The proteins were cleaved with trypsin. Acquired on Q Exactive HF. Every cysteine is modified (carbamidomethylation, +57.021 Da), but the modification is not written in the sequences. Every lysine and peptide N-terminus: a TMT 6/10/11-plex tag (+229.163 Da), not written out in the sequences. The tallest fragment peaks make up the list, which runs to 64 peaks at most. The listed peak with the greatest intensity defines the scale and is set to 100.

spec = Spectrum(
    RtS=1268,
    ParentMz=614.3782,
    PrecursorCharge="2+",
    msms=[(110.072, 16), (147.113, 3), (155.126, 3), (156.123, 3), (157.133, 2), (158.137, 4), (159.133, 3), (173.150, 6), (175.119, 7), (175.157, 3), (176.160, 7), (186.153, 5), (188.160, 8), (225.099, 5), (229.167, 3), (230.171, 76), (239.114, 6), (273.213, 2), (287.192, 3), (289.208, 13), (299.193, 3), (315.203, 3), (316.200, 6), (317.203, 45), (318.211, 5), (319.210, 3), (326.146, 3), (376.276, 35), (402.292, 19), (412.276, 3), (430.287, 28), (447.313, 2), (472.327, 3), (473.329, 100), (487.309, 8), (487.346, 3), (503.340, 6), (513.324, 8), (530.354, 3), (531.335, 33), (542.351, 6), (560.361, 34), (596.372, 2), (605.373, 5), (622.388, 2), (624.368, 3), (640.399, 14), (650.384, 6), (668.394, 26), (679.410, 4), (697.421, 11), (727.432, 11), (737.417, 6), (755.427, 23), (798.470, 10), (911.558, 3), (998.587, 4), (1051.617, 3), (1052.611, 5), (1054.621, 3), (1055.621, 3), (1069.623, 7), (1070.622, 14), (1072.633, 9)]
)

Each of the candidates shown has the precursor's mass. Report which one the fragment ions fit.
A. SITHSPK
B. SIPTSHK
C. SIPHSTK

A, sequence SITHSPK. Matched b and y fragment ions: 11 for A, 5 for B and 5 for C.

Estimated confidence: confident, 99%
Fragment matches: 110.07 [immonium H]; 225.10 [internal-HS]; 230.17 [whole tag]; 239.11 [internal-TH]; 289.21 [a1]; 317.20 [b1]; 326.15 [internal-THS]; 376.28 [y1]; 402.29 [a2]; 412.28 [b2-H2O]; 430.29 [b2]; 473.33 [y2]; 503.34 [a3]; 513.32 [b3-H2O]; 531.34 [b3]; 542.35 [y3-H2O]; 560.36 [y3]; 605.37 [parent-H2O++]; 640.40 [a4]; 650.38 [b4-H2O]; 668.39 [b4]; 679.41 [y4-H2O]; 697.42 [y4]; 727.43 [a5]; 737.42 [b5-H2O]; 755.43 [b5]; 798.47 [y5]; 911.56 [y6]